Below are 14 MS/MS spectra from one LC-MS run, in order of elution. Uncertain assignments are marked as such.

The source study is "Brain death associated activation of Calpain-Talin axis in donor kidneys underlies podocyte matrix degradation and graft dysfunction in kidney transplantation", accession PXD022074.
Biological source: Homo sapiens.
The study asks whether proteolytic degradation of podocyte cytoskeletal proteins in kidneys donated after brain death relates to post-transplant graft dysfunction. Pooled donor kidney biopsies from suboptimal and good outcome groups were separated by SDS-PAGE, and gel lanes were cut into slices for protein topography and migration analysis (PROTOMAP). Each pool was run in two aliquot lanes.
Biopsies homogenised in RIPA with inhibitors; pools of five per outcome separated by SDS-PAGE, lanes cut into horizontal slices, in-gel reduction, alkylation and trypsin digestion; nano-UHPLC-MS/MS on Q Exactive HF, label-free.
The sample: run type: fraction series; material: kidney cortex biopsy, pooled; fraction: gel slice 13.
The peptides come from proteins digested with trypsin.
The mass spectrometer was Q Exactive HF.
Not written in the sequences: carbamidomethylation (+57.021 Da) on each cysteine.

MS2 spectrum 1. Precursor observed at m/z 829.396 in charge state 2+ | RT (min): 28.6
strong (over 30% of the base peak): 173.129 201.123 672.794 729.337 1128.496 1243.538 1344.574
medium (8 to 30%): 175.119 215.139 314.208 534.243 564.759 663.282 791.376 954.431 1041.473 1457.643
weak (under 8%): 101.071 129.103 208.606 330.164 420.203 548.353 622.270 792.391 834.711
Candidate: unidentified

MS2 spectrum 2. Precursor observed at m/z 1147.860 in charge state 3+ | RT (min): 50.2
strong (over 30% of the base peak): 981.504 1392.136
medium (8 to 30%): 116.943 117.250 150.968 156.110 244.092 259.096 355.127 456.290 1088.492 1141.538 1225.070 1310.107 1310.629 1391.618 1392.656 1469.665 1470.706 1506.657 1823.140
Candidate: EENEGVYNGSWGGRGEVITTYCPANNEPIAR as its M+2 isotope, probability 0.30; alternatively EENEGVYN[Deamidated]GSWGGRGEVITTYCPANNEPIAR as its M+1 isotope, probability 0.25
Deamidation and a 13C precursor both add about 1 Da.
Peak identities, assuming the first: int. EN at 244.092; b(2) at 259.096; b(3)-H2O at 355.127; y(4) at 456.290; y(9) at 981.504; y(10) at 1141.538; y(24)^2+ at 1310.107; y(25)^2+ at 1391.618; y(27)^2+ at 1469.665

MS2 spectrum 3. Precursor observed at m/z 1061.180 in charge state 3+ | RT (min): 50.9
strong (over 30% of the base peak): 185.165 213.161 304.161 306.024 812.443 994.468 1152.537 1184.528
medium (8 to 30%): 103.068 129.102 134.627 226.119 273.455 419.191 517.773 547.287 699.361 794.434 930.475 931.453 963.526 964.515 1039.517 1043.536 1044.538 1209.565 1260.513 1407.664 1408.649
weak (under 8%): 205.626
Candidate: VLEDNKLPGAICSLTCGGADIGTAM[Oxidation]AKDER as its M+3 isotope, probability 0.90
Peak identities: a(2) at 185.165; b(2) at 213.161; int. PGA at 226.119; y(2) at 304.161; y(3) at 419.191; y(4) at 547.287; b(6) at 699.361; b(7)-H2O at 794.434; y(9)-CH4SO at 930.475; y(9) at 994.468; y(14) at 1407.664

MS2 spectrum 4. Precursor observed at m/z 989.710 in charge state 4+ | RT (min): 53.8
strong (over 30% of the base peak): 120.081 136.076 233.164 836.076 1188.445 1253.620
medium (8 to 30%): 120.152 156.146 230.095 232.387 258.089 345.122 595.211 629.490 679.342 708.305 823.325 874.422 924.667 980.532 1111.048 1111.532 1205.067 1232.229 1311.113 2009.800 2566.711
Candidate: FLPCSSYIDSYDPSTGEVYCRVPNSGKDEIEAAVK as its M+2 isotope, probability 0.60
Peak identities: imm F at 120.081; imm Y at 136.076; int. PC-CO at 230.095; a(2) at 233.164; int. PC at 258.089; int. PCS at 345.122; int. PCSSY at 595.211; y(13)^2+ at 679.342; y(23)^3+ at 836.076; y(24)^3+ at 874.422; y(20)^2+ at 1111.048; y(22)^2+ at 1205.067; y(23)^2+ at 1253.620; y(24)^2+ at 1311.113

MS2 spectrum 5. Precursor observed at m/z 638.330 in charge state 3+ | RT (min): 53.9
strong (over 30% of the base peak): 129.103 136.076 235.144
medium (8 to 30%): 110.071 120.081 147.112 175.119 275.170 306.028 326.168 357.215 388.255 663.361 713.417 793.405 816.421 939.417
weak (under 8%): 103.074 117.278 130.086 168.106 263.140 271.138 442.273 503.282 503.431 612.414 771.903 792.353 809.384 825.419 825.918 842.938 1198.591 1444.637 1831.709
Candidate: YVEERDFIM[Oxidation]PLDLGAK as its M+1 isotope, probability 0.99
Peak identities: imm F at 120.081; y(1)-H2O at 129.103; y(1)-NH3 at 130.086; imm Y at 136.076; y(1) at 147.112; a(2) at 235.144; b(2) at 263.140; y(3) at 275.170; int. PLD at 326.168; y(7)^2+ at 357.215; y(4) at 388.255; y(5) at 503.282; y(7) at 713.417; b(6) at 792.353; y(14)-H2O^2+ at 816.421; y(14)^2+ at 825.419; y(14)^2+ M+1 at 825.918; b(7) at 939.417

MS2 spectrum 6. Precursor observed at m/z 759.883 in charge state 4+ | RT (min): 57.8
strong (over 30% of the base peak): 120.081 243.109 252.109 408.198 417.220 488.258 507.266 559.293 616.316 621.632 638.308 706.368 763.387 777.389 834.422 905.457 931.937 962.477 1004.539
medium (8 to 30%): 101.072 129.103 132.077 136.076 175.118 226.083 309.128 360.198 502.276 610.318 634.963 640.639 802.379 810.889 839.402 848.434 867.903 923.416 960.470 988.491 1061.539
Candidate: no reliable match

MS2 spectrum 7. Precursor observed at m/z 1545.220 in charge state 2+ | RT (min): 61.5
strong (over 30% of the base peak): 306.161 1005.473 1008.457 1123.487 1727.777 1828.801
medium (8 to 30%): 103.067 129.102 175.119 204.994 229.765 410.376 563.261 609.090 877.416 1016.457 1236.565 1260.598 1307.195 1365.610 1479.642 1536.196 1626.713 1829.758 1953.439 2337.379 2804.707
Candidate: LKEAQNTCAMLTTFNEIDMSNIQEMR as its M+1 isotope, probability 0.90
Peak identities: y(1) at 175.119; y(2) at 306.161; y(4) at 563.261; y(7) at 877.416; y(8) at 1008.457; y(9) at 1123.487; y(10) at 1236.565; b(11) at 1260.598; y(11) at 1365.610; y(12) at 1479.642; prec-NH3^2+ at 1536.196; y(13) at 1626.713; y(14) at 1727.777; y(15) at 1828.801

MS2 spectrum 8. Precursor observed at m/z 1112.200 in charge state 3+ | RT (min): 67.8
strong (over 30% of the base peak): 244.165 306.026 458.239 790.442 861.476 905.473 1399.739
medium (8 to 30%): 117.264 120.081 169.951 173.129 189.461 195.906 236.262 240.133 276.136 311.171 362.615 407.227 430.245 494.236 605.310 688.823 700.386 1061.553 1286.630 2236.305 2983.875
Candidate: LLASEIYDILQSSNMADGDSFNEMNSRRR as its M+2 isotope, probability 0.45
Peak identities: imm F at 120.081; y(3)^2+ at 244.165; y(9)^2+ at 605.310; b(7) at 790.442; b(8) at 905.473

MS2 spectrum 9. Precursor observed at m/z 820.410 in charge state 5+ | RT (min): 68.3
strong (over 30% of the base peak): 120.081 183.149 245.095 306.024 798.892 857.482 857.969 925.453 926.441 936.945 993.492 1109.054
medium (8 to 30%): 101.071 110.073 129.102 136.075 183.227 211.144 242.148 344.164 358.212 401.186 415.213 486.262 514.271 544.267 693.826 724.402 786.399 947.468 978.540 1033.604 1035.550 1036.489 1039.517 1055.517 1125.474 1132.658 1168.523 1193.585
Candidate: AFITHGGANGIYEAIYHGIPM[Oxidation]VGIPLFADQPDNIAHMK as its M+3 isotope, probability 0.90
Peak identities: imm Q at 101.071; imm H at 110.073; imm F at 120.081; y(1)-H2O at 129.102; imm Y at 136.075; int. IP-CO at 183.149; int. IP at 211.144; int. PM[Oxidation] at 245.095; int. PM[Oxidation]V at 344.164; int. PLF at 358.212; int. PM[Oxidation]VG at 401.186; y(3) at 415.213; y(12)^2+ at 693.826; y(14)^2+ at 798.892; y(8) at 925.453; b(10) at 926.441; b(18)^2+ at 936.945; b(19)^2+ at 993.492; y(9)-NH3 at 1036.489; b(11) at 1039.517; y(19)^2+ at 1055.517; y(10) at 1168.523; b(23)^2+ at 1193.585

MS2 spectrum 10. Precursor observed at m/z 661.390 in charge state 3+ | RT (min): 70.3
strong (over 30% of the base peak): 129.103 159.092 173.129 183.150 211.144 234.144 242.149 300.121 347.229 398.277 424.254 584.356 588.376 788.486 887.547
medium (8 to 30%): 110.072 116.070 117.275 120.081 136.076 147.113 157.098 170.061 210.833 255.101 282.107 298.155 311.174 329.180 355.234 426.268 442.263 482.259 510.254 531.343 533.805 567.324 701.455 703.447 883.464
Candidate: WKVGIPSDPLVSIGALISK as its M+2 isotope, probability 0.99
Peak identities: y(1)-H2O at 129.103; y(1) at 147.113; int. VG at 157.098; imm W at 159.092; int. IP-CO at 183.150; int. IP at 211.144; y(2) at 234.144; int. IGA at 242.149; int. PSD-H2O at 282.107; b(2)-NH3 at 298.155; int. PSD at 300.121; int. SIGA at 329.180; y(3) at 347.229; int. IGAL at 355.234; int. KVGI at 398.277; int. PSDPL at 510.254; y(5) at 531.343; b(5)-NH3 at 567.324; b(5) at 584.356; y(6) at 588.376; y(7) at 701.455; y(8) at 788.486; b(8) at 883.464; y(9) at 887.547

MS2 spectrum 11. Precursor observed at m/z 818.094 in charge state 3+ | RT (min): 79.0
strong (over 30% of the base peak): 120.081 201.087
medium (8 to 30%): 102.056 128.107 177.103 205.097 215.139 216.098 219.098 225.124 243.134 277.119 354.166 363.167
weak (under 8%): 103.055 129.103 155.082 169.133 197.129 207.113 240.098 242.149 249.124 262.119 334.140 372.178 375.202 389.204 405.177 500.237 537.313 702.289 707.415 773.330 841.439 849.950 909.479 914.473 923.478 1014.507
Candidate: [Acetyl]-ISEQSDAKLKEIVTNFLAGFEA, probability 0.40
Peak identities: imm E at 102.056; imm F at 120.081; a(1) at 128.107; int. GF-CO at 177.103; y(2)-H2O at 201.087; int. GF at 205.097; a(2) at 215.139; int. QS at 216.098; y(2) at 219.098; b(2)-H2O at 225.124; int. LAG at 242.149; b(2) at 243.134; int. FE-CO at 249.124; int. NF at 262.119; int. FE at 277.119; int. GFE at 334.140; b(3)-H2O at 354.166; int. TNF at 363.167; b(3) at 372.178; int. NFL at 375.202; y(4)-H2O at 405.177; b(4) at 500.237; b(6) at 702.289; b(7) at 773.330; b(15)-NH3^2+ at 841.439; b(15)^2+ at 849.950; b(16)-H2O^2+ at 914.473; b(16)^2+ at 923.478; b(9) at 1014.507

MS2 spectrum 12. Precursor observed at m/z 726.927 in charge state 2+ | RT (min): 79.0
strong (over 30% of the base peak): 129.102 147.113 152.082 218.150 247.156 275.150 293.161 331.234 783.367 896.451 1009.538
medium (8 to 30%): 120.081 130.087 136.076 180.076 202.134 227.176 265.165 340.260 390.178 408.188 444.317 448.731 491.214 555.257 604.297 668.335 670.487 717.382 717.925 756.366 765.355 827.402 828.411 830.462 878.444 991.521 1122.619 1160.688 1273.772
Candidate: [Acetyl]-HLDFLDILLLAK, probability 0.85
Peak identities: imm F at 120.081; y(1)-H2O at 129.102; y(1)-NH3 at 130.087; y(1) at 147.113; a(1) at 152.082; b(1) at 180.076; y(2) at 218.150; int. IL at 227.176; a(2) at 265.165; b(2)-H2O at 275.150; b(2) at 293.161; y(3) at 331.234; int. ILL at 340.260; b(3)-H2O at 390.178; b(3) at 408.188; y(4) at 444.317; b(7)^2+ at 448.731; int. DFLD at 491.214; b(4) at 555.257; b(5) at 668.335; y(6) at 670.487; prec-H2O^2+ at 717.925; b(6)-H2O at 765.355; b(6) at 783.367; b(7)-H2O at 878.444; b(7) at 896.451; b(8)-H2O at 991.521; b(8) at 1009.538; b(9) at 1122.619; y(10) at 1160.688; y(11) at 1273.772

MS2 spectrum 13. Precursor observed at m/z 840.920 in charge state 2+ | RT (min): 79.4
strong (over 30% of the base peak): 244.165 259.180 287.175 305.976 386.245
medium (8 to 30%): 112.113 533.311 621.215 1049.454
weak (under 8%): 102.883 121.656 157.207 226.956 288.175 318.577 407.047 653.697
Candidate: [Delta:H(2)C(2)]-FLVFVANFDENDPK, probability 0.40
Peak identities: y(2) at 244.165; a(2) at 259.180; b(2) at 287.175; b(3) at 386.245; b(4) at 533.311; y(9) at 1049.454

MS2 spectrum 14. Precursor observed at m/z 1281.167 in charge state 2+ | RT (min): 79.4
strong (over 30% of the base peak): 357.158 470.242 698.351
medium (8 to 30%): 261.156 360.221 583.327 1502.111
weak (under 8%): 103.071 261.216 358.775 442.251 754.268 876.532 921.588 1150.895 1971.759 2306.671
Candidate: [Delta:H(2)C(2)]-MAQLLDLSVDESEAFLSNLVVNK, probability 0.40
Peak identities: y(2) at 261.156; b(3) at 357.158; y(3) at 360.221; b(4) at 470.242; b(5) at 583.327; b(6) at 698.351